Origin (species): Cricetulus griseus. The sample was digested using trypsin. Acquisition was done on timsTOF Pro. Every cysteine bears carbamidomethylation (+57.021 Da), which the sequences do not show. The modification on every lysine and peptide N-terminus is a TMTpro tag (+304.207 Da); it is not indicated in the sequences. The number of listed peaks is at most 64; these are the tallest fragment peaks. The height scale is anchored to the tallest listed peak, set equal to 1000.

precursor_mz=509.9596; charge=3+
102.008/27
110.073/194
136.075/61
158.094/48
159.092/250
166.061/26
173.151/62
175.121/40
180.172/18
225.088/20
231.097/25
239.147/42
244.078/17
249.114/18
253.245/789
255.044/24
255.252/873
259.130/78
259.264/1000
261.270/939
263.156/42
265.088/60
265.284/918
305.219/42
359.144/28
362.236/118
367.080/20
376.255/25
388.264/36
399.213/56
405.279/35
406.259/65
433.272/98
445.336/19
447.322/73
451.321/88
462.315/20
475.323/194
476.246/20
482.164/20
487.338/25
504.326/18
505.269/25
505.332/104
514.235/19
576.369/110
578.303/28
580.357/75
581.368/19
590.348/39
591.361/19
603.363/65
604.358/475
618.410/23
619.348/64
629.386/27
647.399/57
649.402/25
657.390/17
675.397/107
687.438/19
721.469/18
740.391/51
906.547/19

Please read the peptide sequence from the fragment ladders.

The precursor's neutral mass is 1526.857 Da, given m/z 509.9596 and charge 3+.

Stepping through the y ions from the C-terminus, beginning from water plus a proton (19.018):
y1 451.321: +432.303 = K(+304.21)
y2 580.357: +129.036 = E
y3 740.391: +160.034 = C(+57.02)
The whole peptide (MH+) lies 787.47 above the last y ion, matching an unassigned stretch

The b series goes from the N-terminus, and its starting value is a proton (1.007):
b1 362.236: +361.229 = G with the terminal +304.21
b2 475.323: +113.087 = L/I
b3 604.358: +129.035 = E
b4 675.397: +71.039 = A

The complement of y 740.391 lies 113.08 from b 675.397: L/I

GLEAICEK is the matched peptide, and its calculated mass is 1526.862 Da. The mass differences alone cannot distinguish L from I.

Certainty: secure
Interpreted peaks:
604.358,b3
475.323,b2
362.236,b1
576.369,a3
675.397,b4
451.321,y1
580.357,y2
447.322,a2
647.399,a4
740.391,y3
657.390,b4-H2O